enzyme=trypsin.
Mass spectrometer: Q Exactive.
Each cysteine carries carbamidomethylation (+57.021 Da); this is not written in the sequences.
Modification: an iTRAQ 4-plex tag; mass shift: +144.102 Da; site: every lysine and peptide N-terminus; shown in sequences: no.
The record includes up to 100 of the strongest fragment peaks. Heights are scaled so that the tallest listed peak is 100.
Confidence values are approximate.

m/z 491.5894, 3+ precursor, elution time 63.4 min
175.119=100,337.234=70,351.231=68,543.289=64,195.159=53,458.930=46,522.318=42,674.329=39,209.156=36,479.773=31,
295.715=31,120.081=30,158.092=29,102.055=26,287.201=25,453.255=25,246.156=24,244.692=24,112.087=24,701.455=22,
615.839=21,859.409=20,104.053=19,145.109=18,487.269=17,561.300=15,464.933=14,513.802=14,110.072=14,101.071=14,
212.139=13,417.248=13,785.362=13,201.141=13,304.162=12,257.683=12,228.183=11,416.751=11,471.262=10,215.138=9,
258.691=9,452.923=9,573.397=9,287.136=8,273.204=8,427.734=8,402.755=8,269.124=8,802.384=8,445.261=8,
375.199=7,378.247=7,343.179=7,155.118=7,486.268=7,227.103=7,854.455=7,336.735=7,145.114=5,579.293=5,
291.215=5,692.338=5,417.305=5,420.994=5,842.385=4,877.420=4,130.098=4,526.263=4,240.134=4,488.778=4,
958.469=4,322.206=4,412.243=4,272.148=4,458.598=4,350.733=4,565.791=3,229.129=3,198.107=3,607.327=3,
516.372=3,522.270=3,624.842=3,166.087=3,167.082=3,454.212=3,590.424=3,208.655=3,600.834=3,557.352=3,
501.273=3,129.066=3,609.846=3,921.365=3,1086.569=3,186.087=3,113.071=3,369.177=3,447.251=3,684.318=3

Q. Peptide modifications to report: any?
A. Yes, this peptide has phosphorylation on S7.

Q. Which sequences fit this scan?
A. KVGQMGS(+79.97)LER - 99%

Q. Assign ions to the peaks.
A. 101.071 (Q immonium); 102.055 (E immonium); 104.053 (M immonium); 112.087 (R-NH3 immonium); 145.109 (intact tag); 158.092 (y1-NH3); 175.119 (y1); 186.087 (GQ internal); 209.156 (b1 2+); 258.691 (b2 2+); 272.148 (y5-H3PO4 2+); 287.136 (y2-NH3); 287.201 (b3 2+); 304.162 (y2); 351.231 (b4 2+); 416.751 (b5 2+); 417.248 (y3); 417.305 (b1); 445.261 (b6 2+); 458.930 (precursor-H3PO4 3+); 479.773 (b7-H3PO4 2+); 486.268 (y4-H3PO4); 516.372 (b2); 543.289 (y5-H3PO4); 573.397 (b3); 600.834 (b9-H3PO4 2+); 674.329 (y6-H3PO4); 701.455 (b4); 802.384 (y7-H3PO4); 859.409 (y8-H3PO4); 958.469 (y9-H3PO4)

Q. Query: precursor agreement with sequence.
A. By calculation the m/z is 491.5893, which means an error of +0.1 ppm.

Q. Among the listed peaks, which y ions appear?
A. y1, y2 and y3.

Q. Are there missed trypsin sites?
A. 1 altogether: after K1.

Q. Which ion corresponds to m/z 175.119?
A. The peak at m/z 175.119 is the ion y1, which here means the last residue (R), charge 1+.